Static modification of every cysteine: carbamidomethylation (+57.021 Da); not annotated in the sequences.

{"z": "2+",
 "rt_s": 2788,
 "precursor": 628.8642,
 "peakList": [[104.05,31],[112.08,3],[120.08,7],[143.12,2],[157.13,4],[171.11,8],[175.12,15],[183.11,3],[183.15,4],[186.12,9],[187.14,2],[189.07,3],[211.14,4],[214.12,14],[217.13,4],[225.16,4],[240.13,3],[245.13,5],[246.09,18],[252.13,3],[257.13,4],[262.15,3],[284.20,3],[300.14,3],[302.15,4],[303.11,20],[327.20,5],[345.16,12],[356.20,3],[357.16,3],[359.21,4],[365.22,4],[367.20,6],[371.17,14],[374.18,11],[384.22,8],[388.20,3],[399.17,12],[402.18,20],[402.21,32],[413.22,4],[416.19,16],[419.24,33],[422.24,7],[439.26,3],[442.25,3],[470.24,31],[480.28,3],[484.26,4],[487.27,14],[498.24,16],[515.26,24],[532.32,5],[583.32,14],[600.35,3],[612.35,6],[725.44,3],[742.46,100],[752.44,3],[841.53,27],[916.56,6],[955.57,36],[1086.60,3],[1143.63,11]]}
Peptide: no peptide assigned

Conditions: Recorded for this sample: organism: Homo sapiens; material: ancient dental calculus; protein fraction: insoluble (GuHCl). Protein cleavage by trypsin.